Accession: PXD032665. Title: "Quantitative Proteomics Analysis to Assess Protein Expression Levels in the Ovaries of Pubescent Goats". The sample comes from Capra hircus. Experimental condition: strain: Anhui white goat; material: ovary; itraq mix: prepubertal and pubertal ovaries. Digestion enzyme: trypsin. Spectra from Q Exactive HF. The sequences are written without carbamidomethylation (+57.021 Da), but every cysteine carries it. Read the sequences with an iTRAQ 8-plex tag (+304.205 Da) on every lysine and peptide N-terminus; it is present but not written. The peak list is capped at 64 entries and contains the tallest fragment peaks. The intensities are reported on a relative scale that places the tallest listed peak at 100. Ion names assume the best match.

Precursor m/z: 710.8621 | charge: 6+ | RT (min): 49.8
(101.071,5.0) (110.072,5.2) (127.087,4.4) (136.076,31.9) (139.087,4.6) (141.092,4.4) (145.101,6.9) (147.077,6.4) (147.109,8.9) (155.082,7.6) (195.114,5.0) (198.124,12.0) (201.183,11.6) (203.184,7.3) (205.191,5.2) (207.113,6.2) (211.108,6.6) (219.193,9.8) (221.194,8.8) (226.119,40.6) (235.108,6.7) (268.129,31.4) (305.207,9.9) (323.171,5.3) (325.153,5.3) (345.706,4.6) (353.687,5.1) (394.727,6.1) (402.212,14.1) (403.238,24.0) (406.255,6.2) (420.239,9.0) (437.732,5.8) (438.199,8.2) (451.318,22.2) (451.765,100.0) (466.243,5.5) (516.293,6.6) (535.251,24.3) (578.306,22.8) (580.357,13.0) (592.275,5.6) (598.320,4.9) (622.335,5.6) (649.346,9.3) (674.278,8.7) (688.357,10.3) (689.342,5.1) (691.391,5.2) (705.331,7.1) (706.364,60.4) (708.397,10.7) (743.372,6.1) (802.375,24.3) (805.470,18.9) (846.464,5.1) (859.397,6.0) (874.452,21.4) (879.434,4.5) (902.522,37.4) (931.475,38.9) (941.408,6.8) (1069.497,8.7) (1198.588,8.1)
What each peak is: nothing assigned
Top hit: no confident match